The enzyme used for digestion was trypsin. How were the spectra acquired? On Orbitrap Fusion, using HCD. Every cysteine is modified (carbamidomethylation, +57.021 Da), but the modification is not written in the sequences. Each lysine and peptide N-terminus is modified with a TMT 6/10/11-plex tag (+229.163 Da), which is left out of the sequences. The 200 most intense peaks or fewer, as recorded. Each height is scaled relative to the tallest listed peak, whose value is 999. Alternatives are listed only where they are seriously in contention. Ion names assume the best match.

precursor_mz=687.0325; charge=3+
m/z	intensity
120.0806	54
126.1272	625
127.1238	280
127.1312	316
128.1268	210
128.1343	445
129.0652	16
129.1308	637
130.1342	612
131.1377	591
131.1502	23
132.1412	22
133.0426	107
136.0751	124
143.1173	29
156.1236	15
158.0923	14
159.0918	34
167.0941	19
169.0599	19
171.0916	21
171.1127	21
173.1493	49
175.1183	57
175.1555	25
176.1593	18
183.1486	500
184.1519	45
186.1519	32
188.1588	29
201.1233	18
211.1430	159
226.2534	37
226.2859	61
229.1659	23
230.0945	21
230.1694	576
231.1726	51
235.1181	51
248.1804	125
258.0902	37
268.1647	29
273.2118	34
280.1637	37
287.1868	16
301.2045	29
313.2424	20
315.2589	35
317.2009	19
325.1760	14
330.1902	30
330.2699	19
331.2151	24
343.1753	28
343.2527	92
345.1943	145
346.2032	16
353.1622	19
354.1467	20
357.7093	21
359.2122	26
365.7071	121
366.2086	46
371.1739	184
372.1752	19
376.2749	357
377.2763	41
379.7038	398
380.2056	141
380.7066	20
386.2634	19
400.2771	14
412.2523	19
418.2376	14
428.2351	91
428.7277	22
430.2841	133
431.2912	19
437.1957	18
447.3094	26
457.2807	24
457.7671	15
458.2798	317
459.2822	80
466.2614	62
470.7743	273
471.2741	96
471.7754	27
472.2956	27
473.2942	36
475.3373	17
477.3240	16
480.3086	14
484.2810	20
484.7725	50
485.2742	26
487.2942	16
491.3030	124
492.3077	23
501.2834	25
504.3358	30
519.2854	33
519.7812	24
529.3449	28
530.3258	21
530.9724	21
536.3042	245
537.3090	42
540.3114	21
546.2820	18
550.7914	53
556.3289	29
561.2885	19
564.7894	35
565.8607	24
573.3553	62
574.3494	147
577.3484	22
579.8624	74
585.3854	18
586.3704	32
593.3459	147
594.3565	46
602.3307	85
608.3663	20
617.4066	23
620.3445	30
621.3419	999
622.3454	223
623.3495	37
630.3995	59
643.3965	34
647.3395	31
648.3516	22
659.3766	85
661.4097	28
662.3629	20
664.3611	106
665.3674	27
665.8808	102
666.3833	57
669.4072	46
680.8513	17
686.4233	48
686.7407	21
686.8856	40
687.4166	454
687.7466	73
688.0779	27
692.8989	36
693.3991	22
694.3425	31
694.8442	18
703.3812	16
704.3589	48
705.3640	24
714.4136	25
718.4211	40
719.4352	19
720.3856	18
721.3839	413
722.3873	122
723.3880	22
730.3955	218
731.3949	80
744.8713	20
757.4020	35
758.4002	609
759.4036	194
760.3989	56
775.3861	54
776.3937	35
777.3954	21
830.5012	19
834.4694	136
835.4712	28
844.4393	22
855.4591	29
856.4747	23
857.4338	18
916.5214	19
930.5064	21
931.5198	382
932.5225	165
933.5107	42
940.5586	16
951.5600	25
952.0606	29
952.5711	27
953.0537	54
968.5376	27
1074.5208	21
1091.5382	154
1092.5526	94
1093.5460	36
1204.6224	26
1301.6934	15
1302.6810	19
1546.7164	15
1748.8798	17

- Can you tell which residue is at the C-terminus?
  K (lysine).

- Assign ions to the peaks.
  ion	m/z
y1	376.2749
y2	536.3042
y3	664.3611
y4	721.3839
y5	834.4694
y6	931.5198
y6^2	466.2614
y7	1091.5382
y7^2	546.2820
y8	1204.6224
y9	1301.6934
b1	345.1943
b2	458.2798
b3	621.3419
b4	758.4002
b4^2	379.7038
b5	855.4591
b5^2	428.2351
b6	968.5376
b6^2	484.7725
b7^2	564.7894
y3-NH3	647.3395
y4-NH3	704.3589
y7-NH3	1074.5208
a1	317.2009
a2	430.2841
a3	593.3459
int LG-CO	143.1173
int LG	171.1127
int PI-CO	183.1486
int PI	211.1430
int CP-CO	230.0945
int HP	235.1181
int CP	258.0902
int PLG	268.1647
int PIC	371.1739
imm C(cam)	133.0426
imm Y	136.0751
intact tag	230.1694
reporter ion	126.1272
reporter ion	127.1238
reporter ion	127.1312
reporter ion	128.1268
reporter ion	128.1343
reporter ion	129.1308
reporter ion	130.1342
reporter ion	131.1377
reporter ion	131.1502
reporter ion iso1	132.1412
int PI-CO iso1	184.1519
intact tag iso1	231.1726
int PIC iso1	372.1752
y1 iso1	377.2763
b4^2 iso1	380.2056
b4^2 iso2	380.7066
a2 iso1	431.2912
b2 iso1	459.2822
b6^2 iso1	485.2742
y2 iso1	537.3090
b3 iso1	622.3454
b3 iso2	623.3495
y3 iso1	665.3674
y4-NH3 iso1	705.3640
y4 iso1	722.3873
y4 iso2	723.3880
b4 iso1	759.4036
y5 iso1	835.4712
y6 iso1	932.5225

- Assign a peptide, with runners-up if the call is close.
  DLYHPICPLGQCK, 99%

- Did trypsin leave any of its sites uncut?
  No.

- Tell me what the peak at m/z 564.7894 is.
  At m/z 564.7894 the ion is b7^2, which denotes the first 7 residues (DLYHPIC), charge 2+.

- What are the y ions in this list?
  y1, y2, y3, y4, y5, y6, y7, y8 and y9.

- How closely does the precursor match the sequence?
  The calculated m/z equals 687.0338; accordingly, the error equals -1.9 ppm.